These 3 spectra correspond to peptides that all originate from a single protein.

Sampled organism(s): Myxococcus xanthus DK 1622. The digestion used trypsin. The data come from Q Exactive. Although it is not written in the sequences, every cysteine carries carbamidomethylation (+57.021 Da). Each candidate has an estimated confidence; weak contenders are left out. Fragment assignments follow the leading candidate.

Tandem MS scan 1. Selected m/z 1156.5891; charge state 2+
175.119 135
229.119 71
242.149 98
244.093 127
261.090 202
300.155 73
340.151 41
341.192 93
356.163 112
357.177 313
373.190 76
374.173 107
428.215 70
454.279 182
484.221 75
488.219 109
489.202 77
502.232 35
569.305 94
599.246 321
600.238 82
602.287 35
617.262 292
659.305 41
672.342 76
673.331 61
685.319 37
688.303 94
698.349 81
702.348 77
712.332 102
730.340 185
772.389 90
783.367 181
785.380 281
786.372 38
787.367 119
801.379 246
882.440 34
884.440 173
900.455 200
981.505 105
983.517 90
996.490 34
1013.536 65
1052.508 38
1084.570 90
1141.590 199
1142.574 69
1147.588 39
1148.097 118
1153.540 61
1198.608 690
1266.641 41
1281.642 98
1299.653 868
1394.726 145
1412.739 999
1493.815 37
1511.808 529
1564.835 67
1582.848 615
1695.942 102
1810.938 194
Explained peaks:
  341.192 y(3) +GHK
  454.279 y(4) +L
  569.305 y(5) +D
  698.349 y(6) +E
  785.380 y(7) +S
  884.440 y(8) +V
  983.517 y(9) +V
  1084.570 y(10) +T
  1141.590 y(11) +G
  1198.608 y(12) +G
  1299.653 y(13) +T
  1412.739 y(14) +L
  1511.808 y(15) +V
  1582.848 y(16) +A
  1695.942 y(17) +I
  1810.938 y(18) +D
  261.090 b(2) +EM
  374.173 b(3) +L
  502.232 b(4) +Q
  617.262 b(5) +D
  730.340 b(6) +I
  801.379 b(7) +A
  900.455 b(8) +V
  1013.536 b(9) +L
  1281.642 y(13)-H2O
  1394.726 y(14)-H2O
  1493.815 y(15)-H2O
  1564.835 y(16)-H2O
  356.163 b(3)-H2O
  484.221 b(4)-H2O
  599.246 b(5)-H2O
  600.238 b(5)-NH3
  712.332 b(6)-H2O
  783.367 b(7)-H2O
  882.440 b(8)-H2O
  702.348 a(6)
  1147.588 parent-H2O++
  1148.097 parent-NH3++
  229.119 internal DI
  242.149 internal LQ
  244.093 internal QD
  300.155 internal DIA
  357.177 internal LQD
  373.190 internal MLQ
  428.215 internal QDIA
  488.219 internal MLQD
Ranked matches:
1. EMLQDIAVLTGGTVVSEDLGHK (99%)

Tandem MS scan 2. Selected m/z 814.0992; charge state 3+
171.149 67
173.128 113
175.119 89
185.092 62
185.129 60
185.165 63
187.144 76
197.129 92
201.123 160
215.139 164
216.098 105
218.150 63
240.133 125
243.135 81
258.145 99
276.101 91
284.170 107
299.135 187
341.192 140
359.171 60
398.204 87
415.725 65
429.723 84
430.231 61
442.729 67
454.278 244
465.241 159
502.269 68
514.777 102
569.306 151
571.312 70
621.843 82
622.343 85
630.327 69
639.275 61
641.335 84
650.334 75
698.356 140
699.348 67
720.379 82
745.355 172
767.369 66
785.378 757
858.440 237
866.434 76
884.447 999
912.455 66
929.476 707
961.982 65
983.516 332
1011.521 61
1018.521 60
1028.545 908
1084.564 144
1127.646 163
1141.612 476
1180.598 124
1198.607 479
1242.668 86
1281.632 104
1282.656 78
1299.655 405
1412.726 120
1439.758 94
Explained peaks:
  284.170 y(2) +HK
  341.192 y(3) +G
  454.278 y(4) +L
  569.306 y(5) +D
  785.378 y(7) +SE
  884.447 y(8) +V
  442.729 y(8)++
  983.516 y(9) +V
  1084.564 y(10) +T
  1198.607 y(12) +GG
  1299.655 y(13) +T
  650.334 y(13)++
  1412.726 y(14) +L
  258.145 b(2) +KE
  502.269 b(4) +ML
  630.327 b(5) +Q
  745.355 b(6) +D
  858.440 b(7) +I
  429.723 b(7)++
  929.476 b(8) +A
  465.241 b(8)++
  1028.545 b(9) +V
  514.777 b(9)++
  571.312 b(10)++ +L
  1242.668 b(11) +T
  621.843 b(11)++
  767.369 y(7)-H2O
  866.434 y(8)-H2O
  1180.598 y(12)-H2O
  1281.632 y(13)-H2O
  240.133 b(2)-H2O
  912.455 b(8)-NH3
  1011.521 b(9)-NH3
  1439.758 b(14)-H2O
  720.379 b(14)-H2O++
  173.128 internal TV-CO
  185.129 internal IA
  187.144 internal LT-CO
  197.129 internal LT-H2O
  201.123 internal TV
  215.139 internal LT
  216.098 internal TGG
  622.343 b(11)++ isotope
Ranked matches:
1. KEMLQDIAVLTGGTVVSEDLGHK (99%)

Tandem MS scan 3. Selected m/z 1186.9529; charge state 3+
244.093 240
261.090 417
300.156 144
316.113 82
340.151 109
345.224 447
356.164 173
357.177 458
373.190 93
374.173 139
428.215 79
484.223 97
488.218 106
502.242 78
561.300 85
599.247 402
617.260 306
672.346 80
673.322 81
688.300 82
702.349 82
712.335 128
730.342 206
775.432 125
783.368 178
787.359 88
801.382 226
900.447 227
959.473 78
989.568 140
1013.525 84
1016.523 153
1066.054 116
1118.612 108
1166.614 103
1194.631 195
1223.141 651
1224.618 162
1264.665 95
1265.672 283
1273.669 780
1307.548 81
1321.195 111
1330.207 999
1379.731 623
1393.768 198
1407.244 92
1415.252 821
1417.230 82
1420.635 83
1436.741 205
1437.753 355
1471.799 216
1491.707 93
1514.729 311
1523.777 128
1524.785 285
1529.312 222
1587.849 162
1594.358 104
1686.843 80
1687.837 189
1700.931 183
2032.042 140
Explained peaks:
  345.224 y(3) +LGR
  561.300 y(5) +TD
  775.432 y(7) +TL
  989.568 y(9) +TL
  1118.612 y(10) +E
  1265.672 y(11) +F
  1393.768 y(12) +K
  1587.849 y(14) +GH
  1700.931 y(15) +L
  2032.042 y(18) +SED
  1016.523 y(18)++
  1066.054 y(19)++ +V
  1194.631 y(22)++ +GTV
  1223.141 y(23)++ +G
  1273.669 y(24)++ +T
  1330.207 y(25)++ +L
  1379.731 y(26)++ +V
  1415.252 y(27)++ +A
  1471.799 y(28)++ +I
  1529.312 y(29)++ +D
  261.090 b(2) +EM
  374.173 b(3) +L
  617.260 b(5) +QD
  730.342 b(6) +I
  801.382 b(7) +A
  900.447 b(8) +V
  1013.525 b(9) +L
  1264.665 y(24)-H2O++
  1321.195 y(25)-H2O++
  356.164 b(3)-H2O
  484.223 b(4)-H2O
  599.247 b(5)-H2O
  712.335 b(6)-H2O
  783.368 b(7)-H2O
  702.349 a(6)
  244.093 internal QD
  300.156 internal DIA
  357.177 internal LQD
  373.190 internal MLQ
  428.215 internal QDIA
  488.218 internal MLQD
Ranked matches:
1. EMLQDIAVLTGGTVVSEDLGHKFETLTLTDLGR (99%)

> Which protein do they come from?
Chaperonin GroEL 1 (groEL1, Q1D3Y5).

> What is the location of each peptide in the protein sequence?
KEMLQDIAVLTGGTVVSEDLGHK (286-308), EMLQDIAVLTGGTVVSEDLGHK (287-308), EMLQDIAVLTGGTVVSEDLGHKFETLTLTDLGR (287-319).

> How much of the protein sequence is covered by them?
In residues: 34 of 547, or 6%.